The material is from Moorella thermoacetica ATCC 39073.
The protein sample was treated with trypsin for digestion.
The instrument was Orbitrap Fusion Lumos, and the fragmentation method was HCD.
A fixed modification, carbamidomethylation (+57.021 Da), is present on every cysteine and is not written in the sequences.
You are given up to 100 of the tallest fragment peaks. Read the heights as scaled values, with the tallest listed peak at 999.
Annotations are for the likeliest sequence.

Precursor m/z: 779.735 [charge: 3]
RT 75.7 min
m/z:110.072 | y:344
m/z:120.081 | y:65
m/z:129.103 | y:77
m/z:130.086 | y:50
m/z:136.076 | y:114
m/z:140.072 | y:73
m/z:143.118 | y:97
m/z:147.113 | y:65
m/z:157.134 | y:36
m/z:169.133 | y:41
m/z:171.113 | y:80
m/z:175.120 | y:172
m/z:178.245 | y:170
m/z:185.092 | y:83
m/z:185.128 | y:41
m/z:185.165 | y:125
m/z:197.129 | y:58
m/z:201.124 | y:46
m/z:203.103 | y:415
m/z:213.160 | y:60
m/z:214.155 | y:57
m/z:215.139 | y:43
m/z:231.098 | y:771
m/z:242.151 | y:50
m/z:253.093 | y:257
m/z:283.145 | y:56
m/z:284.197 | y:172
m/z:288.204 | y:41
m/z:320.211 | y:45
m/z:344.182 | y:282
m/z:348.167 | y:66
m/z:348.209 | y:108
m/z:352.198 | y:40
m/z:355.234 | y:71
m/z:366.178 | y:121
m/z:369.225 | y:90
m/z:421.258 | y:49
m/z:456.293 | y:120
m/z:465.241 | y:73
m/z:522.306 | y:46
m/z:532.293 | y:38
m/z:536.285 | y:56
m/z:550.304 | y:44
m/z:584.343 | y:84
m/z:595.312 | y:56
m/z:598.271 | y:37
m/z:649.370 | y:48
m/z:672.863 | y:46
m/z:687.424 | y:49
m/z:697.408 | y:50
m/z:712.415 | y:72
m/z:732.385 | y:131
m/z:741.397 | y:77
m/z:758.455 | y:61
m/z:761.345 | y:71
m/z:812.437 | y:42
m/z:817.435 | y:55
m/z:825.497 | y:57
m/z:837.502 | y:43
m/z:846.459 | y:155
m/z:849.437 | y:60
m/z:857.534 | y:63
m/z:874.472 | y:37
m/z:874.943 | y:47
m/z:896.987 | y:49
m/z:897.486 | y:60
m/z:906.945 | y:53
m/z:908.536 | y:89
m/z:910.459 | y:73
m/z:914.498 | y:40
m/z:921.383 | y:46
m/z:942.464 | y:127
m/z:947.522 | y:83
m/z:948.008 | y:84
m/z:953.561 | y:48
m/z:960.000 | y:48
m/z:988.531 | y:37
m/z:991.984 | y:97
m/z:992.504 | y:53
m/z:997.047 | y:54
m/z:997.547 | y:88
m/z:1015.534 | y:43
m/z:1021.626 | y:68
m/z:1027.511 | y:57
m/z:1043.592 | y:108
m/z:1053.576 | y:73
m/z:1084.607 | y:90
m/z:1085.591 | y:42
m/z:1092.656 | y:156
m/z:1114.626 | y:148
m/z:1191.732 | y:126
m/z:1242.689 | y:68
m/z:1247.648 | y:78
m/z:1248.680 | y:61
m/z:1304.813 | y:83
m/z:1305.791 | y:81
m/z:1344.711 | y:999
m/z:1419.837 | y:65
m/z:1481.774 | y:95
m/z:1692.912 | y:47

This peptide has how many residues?
It has 24 residues.

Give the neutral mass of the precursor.
(m/z − 1.00728) × 3 = 2336.183 Da.

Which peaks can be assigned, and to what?
110.072  imm(H)
143.118  a2
171.113  b2
175.120  y1
284.197  b3
288.204  y2
355.234  b4
522.306  y10++
687.424  y6
758.455  y7
849.437  y17++
857.534  y8
874.943  y18-CH4SO++
906.945  y18++
910.459  y19-CH4SO++
942.464  y19++
960.000  y20-CH4SO++
991.984  y20++
1027.511  y21++
1043.592  y10
1114.626  y11
1242.689  y12

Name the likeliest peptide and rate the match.
GLLAVADGM[Oxidation]GGHQAGEVASQLALR
Assignment confidence: 99%

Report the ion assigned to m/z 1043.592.
m/z 1043.592 corresponds to y10, i.e. the last 10 residues (GEVASQLALR), charge 1+.

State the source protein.
Protein serine/threonine phosphatase (Moth_0909, Q2RK13), residues 27 to 50 (not unique: other genes encoding it, 1).

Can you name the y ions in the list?
y1, y2, y6, y7, y8, y10, y11, y12, y17, y18, y19, y20 and y21.